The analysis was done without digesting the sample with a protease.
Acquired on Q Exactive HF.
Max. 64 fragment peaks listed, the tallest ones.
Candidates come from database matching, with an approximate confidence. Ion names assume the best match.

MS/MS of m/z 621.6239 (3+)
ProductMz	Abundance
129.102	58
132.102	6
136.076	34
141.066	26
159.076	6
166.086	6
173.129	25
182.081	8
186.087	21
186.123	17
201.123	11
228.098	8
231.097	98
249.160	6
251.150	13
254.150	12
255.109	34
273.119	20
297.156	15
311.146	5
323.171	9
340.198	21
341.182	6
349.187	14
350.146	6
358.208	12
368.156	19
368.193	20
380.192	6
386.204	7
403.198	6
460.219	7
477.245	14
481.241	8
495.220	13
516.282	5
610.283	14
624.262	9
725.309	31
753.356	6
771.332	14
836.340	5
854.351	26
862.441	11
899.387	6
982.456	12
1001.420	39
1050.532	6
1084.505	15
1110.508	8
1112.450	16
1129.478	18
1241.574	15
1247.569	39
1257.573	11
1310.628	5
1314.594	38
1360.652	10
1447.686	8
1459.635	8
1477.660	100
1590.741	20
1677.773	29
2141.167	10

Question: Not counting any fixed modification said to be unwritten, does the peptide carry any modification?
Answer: Modifications to report: none.

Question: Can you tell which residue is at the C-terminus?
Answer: Aspartate (D)

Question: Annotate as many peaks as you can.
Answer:
1477.660 y12+
231.097 y2+
1001.420 y8+
1314.594 y11+
136.076 imm. Y
255.109 b4-H2O+
725.309 y6+
1677.773 y14+
141.066 int AS-H2O
854.351 y7+
173.129 int SI-CO
186.087 b3+
273.119 b4+
368.193 b5-H2O+
1590.741 y13+
368.156 y3+
1129.478 y9+
186.123 int GK
1112.450 y9-NH3+
477.245 int YGKQ
610.283 y5+
349.187 int YGK
251.150 int LH
495.220 int DELH
358.208 a5+
862.441 b9+
1257.573 y10+
201.123 int SI
481.241 y4+
1459.635 y12-H2O+
386.204 b5+
159.076 int AS
350.146 y3-H2O+
380.192 int ELH
836.340 y7-H2O+

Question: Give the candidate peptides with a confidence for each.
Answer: GGASIYGKQFEDELHPD
Conf.: confident